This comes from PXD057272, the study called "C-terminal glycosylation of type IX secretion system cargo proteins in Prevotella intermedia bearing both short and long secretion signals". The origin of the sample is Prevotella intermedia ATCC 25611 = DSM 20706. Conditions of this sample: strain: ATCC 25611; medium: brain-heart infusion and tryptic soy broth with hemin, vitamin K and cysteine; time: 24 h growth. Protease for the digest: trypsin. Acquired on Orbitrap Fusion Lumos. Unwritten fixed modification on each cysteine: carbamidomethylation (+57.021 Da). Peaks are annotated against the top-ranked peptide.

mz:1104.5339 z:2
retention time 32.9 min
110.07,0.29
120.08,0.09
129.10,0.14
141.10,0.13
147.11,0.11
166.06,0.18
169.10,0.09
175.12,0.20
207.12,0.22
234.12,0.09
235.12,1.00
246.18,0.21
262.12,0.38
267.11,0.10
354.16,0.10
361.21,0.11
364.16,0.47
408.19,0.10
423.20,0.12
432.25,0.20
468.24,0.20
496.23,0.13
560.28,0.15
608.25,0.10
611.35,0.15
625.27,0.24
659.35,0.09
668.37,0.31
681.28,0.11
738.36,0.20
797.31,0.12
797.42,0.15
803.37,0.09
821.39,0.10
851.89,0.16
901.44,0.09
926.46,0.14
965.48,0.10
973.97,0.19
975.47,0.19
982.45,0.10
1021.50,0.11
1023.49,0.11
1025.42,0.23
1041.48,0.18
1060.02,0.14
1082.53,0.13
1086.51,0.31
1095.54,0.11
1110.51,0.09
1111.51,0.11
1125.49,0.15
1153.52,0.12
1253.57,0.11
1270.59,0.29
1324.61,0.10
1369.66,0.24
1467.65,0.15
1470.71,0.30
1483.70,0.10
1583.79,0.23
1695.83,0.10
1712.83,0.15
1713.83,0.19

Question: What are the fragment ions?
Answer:
147.11,y1
246.18,y2
361.21,y3
611.35,y5
668.37,y6
797.42,y7
926.46,y8
1041.48,y9
1270.59,y11
1369.66,y12
1470.71,y13
1583.79,y14
1712.83,y15
973.97,y17^2
262.12,b2
496.23,b4
625.27,b5
738.36,b6
129.10,y1-H2O
1253.57,y11-NH3
608.25,b5-NH3
821.39,b7-H2O
234.12,a2
468.24,a4
207.12,int PH-CO
235.12,int PH
267.11,int HE
364.16,int PHE
423.20,int GHLD
110.07,imm H
120.08,imm F
1713.83,y15 iso1

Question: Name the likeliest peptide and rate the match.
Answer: FNPHELTVTQDEEGHLDVK 0.99